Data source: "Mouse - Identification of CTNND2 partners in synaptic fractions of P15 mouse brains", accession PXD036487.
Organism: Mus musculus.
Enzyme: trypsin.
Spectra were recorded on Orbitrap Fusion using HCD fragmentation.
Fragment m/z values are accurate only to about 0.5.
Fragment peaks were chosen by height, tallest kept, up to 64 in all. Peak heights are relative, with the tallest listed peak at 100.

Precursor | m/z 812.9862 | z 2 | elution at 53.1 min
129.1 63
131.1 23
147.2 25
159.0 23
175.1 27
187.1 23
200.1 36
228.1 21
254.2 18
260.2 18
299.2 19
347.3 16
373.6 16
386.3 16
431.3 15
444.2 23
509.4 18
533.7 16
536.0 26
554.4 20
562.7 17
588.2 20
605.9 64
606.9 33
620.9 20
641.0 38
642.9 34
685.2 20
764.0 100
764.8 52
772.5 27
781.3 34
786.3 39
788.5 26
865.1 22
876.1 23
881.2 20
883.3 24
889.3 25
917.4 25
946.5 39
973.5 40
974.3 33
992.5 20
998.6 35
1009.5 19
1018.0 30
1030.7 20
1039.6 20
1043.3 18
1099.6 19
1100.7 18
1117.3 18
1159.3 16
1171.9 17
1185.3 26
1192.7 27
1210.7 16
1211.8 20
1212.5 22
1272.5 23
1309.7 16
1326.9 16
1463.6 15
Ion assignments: {"y(1)": 147.2, "y(2)": 260.2, "y(5)": 588.2, "y(6)": 685.2, "y(7)": 786.3, "y(9)": 998.6, "y(10)": 1099.6, "y(11)": 1212.5, "y(12)": 1326.9, "b(2)": 129.1, "b(3)": 200.1, "b(4)": 299.2, "y(12)-17": 1309.7, "b(6)-17": 509.4}
Putative IDs:
1) GAAVNLTLVTPEKAIK - confident
PTMs: none
Chemical formula: C73H129N19O22
Calculated mass: 1623.9560 Da
Precursor error: +1.2 ppm
Share of listed intensity explained: 22%
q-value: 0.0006
Order taken from the database: G1-A2, L8-V9, E12-A14